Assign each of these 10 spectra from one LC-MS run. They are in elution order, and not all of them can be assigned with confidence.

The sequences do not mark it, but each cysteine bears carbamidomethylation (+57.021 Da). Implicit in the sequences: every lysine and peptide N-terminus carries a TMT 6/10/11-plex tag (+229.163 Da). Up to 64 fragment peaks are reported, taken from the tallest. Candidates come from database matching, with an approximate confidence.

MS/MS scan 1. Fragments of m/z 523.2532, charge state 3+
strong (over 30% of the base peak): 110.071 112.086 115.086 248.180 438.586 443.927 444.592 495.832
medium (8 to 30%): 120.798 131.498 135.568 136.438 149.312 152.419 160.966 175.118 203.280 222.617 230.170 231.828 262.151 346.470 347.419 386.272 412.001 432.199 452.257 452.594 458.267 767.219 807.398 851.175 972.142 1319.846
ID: unknown

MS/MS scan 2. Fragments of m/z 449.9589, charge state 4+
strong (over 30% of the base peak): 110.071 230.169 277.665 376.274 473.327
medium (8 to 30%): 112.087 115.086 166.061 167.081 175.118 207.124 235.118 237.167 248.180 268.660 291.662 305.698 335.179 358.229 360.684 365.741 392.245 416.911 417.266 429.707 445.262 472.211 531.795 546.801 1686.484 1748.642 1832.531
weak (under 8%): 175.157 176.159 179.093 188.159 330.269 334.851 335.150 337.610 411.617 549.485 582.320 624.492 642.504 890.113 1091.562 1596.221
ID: QSHSSS[+79.9663]S[+79.9663]PHPK
P(correct): 45%
Also possible: QSHSS[+79.9663]SS[+79.9663]PHPK [35%]; QSHS[+79.9663]SSS[+79.9663]PHPK [10%]; QSHSS[+79.9663]S[+79.9663]SPHPK [10%]
Assignments, assuming the first: imm H (110.07); int PH-CO (207.12); tag ion (230.17); int PH (235.12); y2^2 (237.17); b3^2 (291.66); y3^2 (305.70); b4^2 (335.18); b1 (358.23); y1 (376.27); a2 (417.27); b2 (445.26); y2 (473.33); b3 (582.32)

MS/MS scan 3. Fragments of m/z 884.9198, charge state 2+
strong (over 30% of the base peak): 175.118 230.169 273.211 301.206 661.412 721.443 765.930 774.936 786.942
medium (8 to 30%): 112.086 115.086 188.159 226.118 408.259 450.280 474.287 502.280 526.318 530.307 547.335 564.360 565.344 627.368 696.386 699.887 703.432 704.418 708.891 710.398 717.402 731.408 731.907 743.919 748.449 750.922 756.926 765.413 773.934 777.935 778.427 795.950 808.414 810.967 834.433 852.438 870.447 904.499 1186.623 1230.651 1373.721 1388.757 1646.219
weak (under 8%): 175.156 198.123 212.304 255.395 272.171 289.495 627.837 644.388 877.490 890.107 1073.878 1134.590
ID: APQTS[+79.9663]SS[+79.9663]PPPVRR
P(correct): 65%
Also possible: APQTSS[+79.9663]S[+79.9663]PPPVRR [25%]
Assignments, assuming the first: imm R-NH3 (112.09); y1 (175.12); tag ion (230.17); a1 (273.21); b1 (301.21); int PPVR (450.28); b3 (526.32); int PPPVR (547.34); b4 (627.37); b5-H3PO4 (696.39); y6-NH3 (704.42); y6 (721.44); y8-H3PO4 (877.49)

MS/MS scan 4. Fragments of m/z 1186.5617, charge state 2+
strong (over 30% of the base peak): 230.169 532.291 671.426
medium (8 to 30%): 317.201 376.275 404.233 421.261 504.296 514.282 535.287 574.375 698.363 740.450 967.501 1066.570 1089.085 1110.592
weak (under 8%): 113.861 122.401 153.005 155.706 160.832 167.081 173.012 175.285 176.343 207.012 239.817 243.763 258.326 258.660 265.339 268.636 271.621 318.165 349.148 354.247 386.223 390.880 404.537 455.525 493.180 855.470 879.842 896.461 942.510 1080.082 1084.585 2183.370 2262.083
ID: SSQPS[+79.9663]PTAVPASDS[+79.9663]PPTK
P(correct): 90%
Also possible: SSQPSPT[+79.9663]AVPASDS[+79.9663]PPTK [10%]
Assignments, assuming the first: tag ion (230.17); b1 (317.20); y1 (376.28); b2-H2O (386.22); b2 (404.23); a3 (504.30); b3-H2O (514.28); b3 (532.29); y3 (574.38); y4 (671.43); b5-H3PO4 (698.36); y5-H3PO4 (740.45); y6-H3PO4 (855.47); b7-H3PO4 (896.46); y7-H3PO4 (942.51); b8-H3PO4 (967.50); b9-H3PO4 (1066.57); y9-H3PO4 (1110.59)

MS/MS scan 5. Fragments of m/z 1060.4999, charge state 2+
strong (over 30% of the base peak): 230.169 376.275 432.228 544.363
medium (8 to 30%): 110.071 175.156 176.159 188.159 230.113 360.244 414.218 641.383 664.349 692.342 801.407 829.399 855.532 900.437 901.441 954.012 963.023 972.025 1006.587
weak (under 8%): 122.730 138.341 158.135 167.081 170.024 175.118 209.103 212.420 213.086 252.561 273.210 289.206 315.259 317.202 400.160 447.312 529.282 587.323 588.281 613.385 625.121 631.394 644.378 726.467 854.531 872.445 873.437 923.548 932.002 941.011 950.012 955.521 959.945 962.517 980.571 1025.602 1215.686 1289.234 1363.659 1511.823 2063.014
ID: SDPYHATS[+79.9663]GALS[+79.9663]PAK
P(correct): 50%
Also possible: SDPYHAT[+79.9663]SGALS[+79.9663]PAK [45%]
Assignments, assuming the first: imm H (110.07); int HA (209.10); int DP (213.09); tag ion (230.17); a1 (289.21); b1 (317.20); y1 (376.28); b2-H2O (414.22); b2 (432.23); y2 (447.31); b3 (529.28); y3 (544.36); y4-H3PO4 (613.39); a4 (664.35); b4 (692.34); y5-H3PO4 (726.47); a5 (801.41); b5 (829.40); y7-H3PO4 (854.53); a6 (872.45); b6 (900.44); b6+i (901.44)

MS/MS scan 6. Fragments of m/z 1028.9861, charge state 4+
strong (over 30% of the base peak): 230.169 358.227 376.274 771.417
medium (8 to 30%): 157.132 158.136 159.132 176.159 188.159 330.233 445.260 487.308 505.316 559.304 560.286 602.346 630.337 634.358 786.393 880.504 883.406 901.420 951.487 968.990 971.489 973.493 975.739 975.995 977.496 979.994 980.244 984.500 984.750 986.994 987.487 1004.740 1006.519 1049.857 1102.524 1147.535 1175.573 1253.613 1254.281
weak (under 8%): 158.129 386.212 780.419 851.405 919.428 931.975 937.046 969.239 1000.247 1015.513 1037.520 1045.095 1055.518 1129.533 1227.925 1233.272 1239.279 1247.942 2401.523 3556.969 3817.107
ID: QSNASSDVEVEEKET[+79.9663]S[+79.9663]VSKEDTDHEEK
P(correct): 35%
Also possible: QSNASSDVEVEEKET[+79.9663]SVS[+79.9663]KEDTDHEEK [30%]; QSNASSDVEVEEKETS[+79.9663]VS[+79.9663]KEDTDHEEK [5%]; QSNASS[+79.9663]DVEVEEKETS[+79.9663]VSKEDTDHEEK [5%]; another sequence or form [25%]
Assignments, assuming the first: tag ion (230.17); a1 (330.23); b1 (358.23); y1 (376.27); y4^2 (386.21); b2 (445.26); y2-H2O (487.31); y2 (505.32); b3 (559.30); a4 (602.35); b4 (630.34); y3 (634.36); y4 (771.42); b6-H2O (786.39); b7-H2O (901.42); b7 (919.43); b14-H2O^2 (986.99); y6 (987.49); b15-H3PO4^2 (1037.52); y7 (1102.52); b9-H2O (1129.53); b9 (1147.54)

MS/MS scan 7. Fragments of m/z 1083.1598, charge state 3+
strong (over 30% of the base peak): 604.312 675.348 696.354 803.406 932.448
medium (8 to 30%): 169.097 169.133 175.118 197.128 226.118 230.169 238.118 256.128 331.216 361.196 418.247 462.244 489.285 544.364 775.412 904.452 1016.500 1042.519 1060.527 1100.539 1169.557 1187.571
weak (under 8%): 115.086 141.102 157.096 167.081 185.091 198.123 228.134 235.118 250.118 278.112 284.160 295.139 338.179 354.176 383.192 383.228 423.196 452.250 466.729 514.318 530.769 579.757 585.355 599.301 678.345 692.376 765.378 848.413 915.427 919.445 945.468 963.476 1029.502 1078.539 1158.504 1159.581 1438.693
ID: TSADAQEPASPVVSPQQS[+79.9663]PPTS[+79.9663]PHTWR
P(correct): 90%
Also possible: TSADAQEPASPVVS[+79.9663]PQQSPPTS[+79.9663]PHTWR [5%]
Assignments, assuming the first: int PA-CO (141.10); int SP-CO (157.10); int SP-H2O (167.08); int PA (169.10); int PV-CO (169.13); y1 (175.12); int SP (185.09); int PV (197.13); int PQ-CO (198.12); int PQ (226.12); tag ion (230.17); int PH (235.12); int PAS-H2O (238.12); int PAS (256.13); int SPV (284.16); b1 (331.22); int PQQ (354.18); y2 (361.20); y6-H3PO4^2 (383.19); int SPVV (383.23); b2 (418.25); int PASPV (452.25); y3 (462.24); b3 (489.29); y9-H3PO4^2 (530.77); y9^2 (579.76); y4 (599.30); b4 (604.31); b5 (675.35); y5-H2O (678.35); y5 (696.35); y6-H3PO4 (765.38); a6 (775.41); b6 (803.41); a7 (904.45); b7-NH3 (915.43); b7 (932.45); y8-H3PO4 (963.48); b8 (1029.50); y9-H3PO4 (1060.53); b9 (1100.54); y9 (1158.50); a10 (1159.58); b10-H2O (1169.56); b10 (1187.57)

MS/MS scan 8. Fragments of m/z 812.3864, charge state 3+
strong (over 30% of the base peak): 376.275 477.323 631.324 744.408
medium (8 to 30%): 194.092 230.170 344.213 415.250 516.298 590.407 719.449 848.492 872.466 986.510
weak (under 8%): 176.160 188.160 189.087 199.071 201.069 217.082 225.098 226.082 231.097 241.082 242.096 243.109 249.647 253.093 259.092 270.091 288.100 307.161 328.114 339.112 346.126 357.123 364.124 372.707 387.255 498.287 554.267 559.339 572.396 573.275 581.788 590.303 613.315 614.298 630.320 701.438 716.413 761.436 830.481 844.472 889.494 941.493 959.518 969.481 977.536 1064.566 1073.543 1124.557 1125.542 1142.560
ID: NATDLQNSS[+79.9663]MSEEELTK
P(correct): 90%
Also possible: NATDLQNS[+79.9663]SMSEEELTK [5%]
Assignments, assuming the first: int TD-CO (189.09); int TD-H2O (199.07); int TD (217.08); tag ion (230.17); int EE-CO (231.10); int EE-H2O (241.08); int QN (243.11); int EE (259.09); int SEE-H2O (328.11); b1 (344.21); int SEE (346.13); y1 (376.28); a2 (387.26); b2 (415.25); y2 (477.32); b3-H2O (498.29); b3 (516.30); y3-H2O (572.40); y3 (590.41); b4-H2O (613.32); b4-NH3 (614.30); b4 (631.32); y4-H2O (701.44); a5 (716.41); y4 (719.45); b5 (744.41); y5-H2O (830.48); a6 (844.47); y5 (848.49); b6 (872.47); y6-H2O (959.52); b7-NH3 (969.48); y6 (977.54); b7 (986.51); y7 (1064.57); b8 (1073.54); b9-H3PO4 (1142.56)

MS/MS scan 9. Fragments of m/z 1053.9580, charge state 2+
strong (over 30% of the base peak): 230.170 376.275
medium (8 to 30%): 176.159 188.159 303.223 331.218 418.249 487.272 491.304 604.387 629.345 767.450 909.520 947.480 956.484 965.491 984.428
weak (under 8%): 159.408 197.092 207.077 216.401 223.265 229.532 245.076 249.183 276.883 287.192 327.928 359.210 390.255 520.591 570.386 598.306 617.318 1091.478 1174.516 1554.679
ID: TSS[+79.9663]EAS[+79.9663]MDAAYLDK
P(correct): 95%
Assignments: tag ion (230.17); a1 (303.22); b1 (331.22); y1 (376.28); a2 (390.26); b2 (418.25); b3-H3PO4 (487.27); y2 (491.30); y3 (604.39); y4 (767.45); y6 (909.52)

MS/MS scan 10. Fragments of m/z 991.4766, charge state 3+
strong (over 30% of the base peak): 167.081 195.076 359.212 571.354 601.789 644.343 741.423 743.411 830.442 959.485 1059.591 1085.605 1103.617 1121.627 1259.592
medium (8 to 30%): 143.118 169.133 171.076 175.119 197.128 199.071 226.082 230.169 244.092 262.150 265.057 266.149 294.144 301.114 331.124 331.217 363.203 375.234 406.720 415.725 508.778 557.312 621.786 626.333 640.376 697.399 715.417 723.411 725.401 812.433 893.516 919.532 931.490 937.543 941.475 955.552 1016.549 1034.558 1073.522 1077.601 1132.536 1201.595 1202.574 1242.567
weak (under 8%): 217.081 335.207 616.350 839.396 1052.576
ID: EPTSVSENEGIS[+79.9663]TIPSPVTS[+79.9663]PVLSR
P(correct): 40%
Also possible: EPTSVSENEGIST[+79.9663]IPSPVTS[+79.9663]PVLSR [40%]; EPTSVSENEGISTIPS[+79.9663]PVTS[+79.9663]PVLSR [15%]
Assignments, assuming the first: int PV-CO (169.13); y1 (175.12); int PV (197.13); int SE-H2O (199.07); int SE (217.08); int EN-H2O (226.08); tag ion (230.17); int EN (244.09); y2 (262.15); int S[+79.9663]P (265.06); int NEG (301.11); int SEN (331.12); a1 (331.22); b1 (359.21); y3 (375.23); b3 (557.31); y5 (571.35); y11-NH3^2 (601.79); a4 (616.35); b4-H2O (626.33); y6-H3PO4 (640.38); b4 (644.34); a5 (715.42); b5-H2O (725.40); y7-H3PO4 (741.42); b5 (743.41); b6-H2O (812.43); b6 (830.44); y7 (839.40); a7 (931.49); y9-H3PO4 (937.54); b7-H2O (941.48); b7 (959.49); b8 (1073.52); y11-H3PO4 (1121.63); y11-H2O (1201.60); b9 (1202.57); b10-NH3 (1242.57); b10 (1259.59)

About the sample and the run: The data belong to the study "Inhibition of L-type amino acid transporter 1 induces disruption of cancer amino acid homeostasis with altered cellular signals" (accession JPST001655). Sampled organism(s): Homo sapiens. Sample conditions: material: biliary tract cancer cells; strain: KKU-055; time: 30 min; extract: Fe(III)-IMAC phosphopeptide enrichment. Digestion enzyme: trypsin. Data were collected on Q Exactive.